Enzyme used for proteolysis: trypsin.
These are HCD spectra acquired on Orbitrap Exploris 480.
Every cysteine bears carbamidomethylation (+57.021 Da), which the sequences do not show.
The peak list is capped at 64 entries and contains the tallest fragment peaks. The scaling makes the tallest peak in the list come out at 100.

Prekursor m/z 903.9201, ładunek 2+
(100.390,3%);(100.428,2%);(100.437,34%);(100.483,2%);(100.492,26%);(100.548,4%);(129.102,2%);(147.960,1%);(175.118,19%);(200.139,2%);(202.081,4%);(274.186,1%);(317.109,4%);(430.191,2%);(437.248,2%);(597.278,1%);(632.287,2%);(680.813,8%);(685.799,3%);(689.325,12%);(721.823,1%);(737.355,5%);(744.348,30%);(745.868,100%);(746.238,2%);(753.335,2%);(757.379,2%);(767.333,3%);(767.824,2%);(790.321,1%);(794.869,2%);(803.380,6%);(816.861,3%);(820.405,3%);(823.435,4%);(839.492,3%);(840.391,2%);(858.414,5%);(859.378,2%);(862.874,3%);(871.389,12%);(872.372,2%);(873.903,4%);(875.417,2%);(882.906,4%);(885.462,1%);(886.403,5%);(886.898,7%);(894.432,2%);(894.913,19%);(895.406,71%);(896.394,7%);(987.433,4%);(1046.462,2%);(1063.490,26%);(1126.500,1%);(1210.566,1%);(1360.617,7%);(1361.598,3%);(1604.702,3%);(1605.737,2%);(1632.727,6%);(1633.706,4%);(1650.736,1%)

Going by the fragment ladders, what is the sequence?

Precursor record: m/z 903.9201 | charge 2+ | neutral mass 1805.826 Da.

y series, reading in from the C-terminus, initial value water plus a proton (19.018):
y1 175.118: +156.100 = R
y2 274.186: +99.068 = V
y3 437.248: +163.062 = Y
y4 597.278: +160.030 = C(+57.02)
y5 744.348: +147.070 = F
y6 859.378: +115.030 = D
y7 987.433: +128.055 = Q
y 1605.737: +618.304 = an unresolved gap
Mass difference, last y ion to MH+: 201.10 = an unresolved gap

The b series is read from the N-terminus and starts from a proton (1.007):
b2 202.081: +201.074 = a gap consistent with N + S
b3 317.109: +115.028 = D
b4 430.191: +113.082 = L/I
b 820.405: +390.214 = an unresolved gap
b 1063.490: +243.085 = a gap consistent with D + Q, or E + N, or G + W
b 1210.566: +147.076 = F
b 1632.727: +422.161 = an unresolved gap
Last b -> MH+ - H2O (whole peptide): 156.10 = R

Putting the steps together: [201.074 Da]DL[390.214 Da]QDFCYVR. This is not a full sequence. Each L may be isoleucine.

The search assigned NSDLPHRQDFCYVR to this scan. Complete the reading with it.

201.074 = NS (calculated 201.075)
390.214 = PHR (calculated 390.213)
Calculated mass 1805.827 Da; observed 1805.826 Da.

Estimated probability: 99%
Labelled peaks: 175.118 y1 | 202.081 b2 | 274.186 y2 | 317.109 b3 | 430.191 b4 | 437.248 y3 | 597.278 y4 | 632.287 y9-NH3++ | 680.813 y10-NH3++ | 685.799 b11++ | 689.325 y10++ | 737.355 y11-NH3++ | 744.348 y5 | 745.868 y11++ | 767.333 b12++ | 794.869 y12-NH3++ | 803.380 y12++ | 816.861 b13++ | 820.405 b7 | 859.378 y6 | 894.913 precursor-H2O++ | 895.406 precursor-NH3++ | 987.433 y7 | 1046.462 b9-NH3 | 1063.490 b9 | 1126.500 y8-NH3 | 1210.566 b10 | 1360.617 y10-NH3 | 1605.737 y12 | 1632.727 b13